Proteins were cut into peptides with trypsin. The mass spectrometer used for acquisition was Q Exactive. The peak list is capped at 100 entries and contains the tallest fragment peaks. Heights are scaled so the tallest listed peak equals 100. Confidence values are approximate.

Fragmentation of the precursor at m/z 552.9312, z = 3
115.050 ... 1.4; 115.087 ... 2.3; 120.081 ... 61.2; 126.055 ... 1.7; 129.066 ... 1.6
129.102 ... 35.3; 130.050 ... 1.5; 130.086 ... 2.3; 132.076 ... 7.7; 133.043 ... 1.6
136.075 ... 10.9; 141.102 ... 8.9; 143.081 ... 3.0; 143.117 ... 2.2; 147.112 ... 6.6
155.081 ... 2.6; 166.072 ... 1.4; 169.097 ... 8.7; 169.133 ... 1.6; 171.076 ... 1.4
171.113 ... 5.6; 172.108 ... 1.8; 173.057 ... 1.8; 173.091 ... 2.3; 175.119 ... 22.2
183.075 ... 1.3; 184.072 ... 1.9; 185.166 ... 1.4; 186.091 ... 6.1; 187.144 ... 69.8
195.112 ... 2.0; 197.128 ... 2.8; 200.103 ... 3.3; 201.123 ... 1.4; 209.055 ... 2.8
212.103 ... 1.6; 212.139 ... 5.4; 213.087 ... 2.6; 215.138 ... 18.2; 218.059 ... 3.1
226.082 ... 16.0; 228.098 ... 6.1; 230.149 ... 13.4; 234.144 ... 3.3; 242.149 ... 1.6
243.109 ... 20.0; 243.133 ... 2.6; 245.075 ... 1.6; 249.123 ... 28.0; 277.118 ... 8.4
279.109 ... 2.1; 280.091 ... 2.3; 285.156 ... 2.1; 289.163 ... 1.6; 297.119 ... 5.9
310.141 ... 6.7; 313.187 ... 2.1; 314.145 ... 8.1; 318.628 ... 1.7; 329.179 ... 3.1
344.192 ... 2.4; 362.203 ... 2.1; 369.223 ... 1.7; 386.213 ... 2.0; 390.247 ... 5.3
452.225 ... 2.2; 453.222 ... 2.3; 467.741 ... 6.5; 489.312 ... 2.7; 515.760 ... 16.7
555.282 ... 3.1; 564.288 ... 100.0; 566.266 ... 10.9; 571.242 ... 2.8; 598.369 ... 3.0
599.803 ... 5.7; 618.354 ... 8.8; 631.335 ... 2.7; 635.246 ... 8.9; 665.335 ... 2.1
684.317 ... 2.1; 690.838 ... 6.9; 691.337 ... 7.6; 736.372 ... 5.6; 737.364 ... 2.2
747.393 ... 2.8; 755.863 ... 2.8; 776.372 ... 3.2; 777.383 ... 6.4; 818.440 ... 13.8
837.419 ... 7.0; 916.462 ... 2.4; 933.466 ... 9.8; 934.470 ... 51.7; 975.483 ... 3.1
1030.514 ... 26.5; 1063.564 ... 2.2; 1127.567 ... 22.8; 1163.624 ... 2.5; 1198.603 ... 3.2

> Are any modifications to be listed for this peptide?
Yes, the peptide bears carbamidomethylation on C4.

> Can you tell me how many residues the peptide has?
14 residues long.

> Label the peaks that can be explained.
ion	m/z
y1	175.12
y2	289.16
y3	452.23
y4	566.27
y5	665.34
y6	736.37
y7	837.42
y8	934.47
y8++	467.74
y10	1163.62
y12++	690.84
b2	277.12
y8-H2O	916.46
a2	249.12
int. AVN	285.16
immonium F	120.08
immonium C(cam)	133.04
immonium Y	136.08
y12++ iso1	691.34

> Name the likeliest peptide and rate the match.
FEGC(cam)TKPTAVNYNR 99%

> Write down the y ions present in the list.
y1, y2, y3, y4, y5, y6, y7, y8, y10 and y12.

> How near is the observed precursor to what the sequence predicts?
Taking 552.9315 as the calculated m/z, the error equals -0.5 ppm.

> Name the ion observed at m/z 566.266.
m/z 566.266 is identified as y4, representing the last 4 residues (NYNR), charge 1+.

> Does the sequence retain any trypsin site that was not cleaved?
It has none.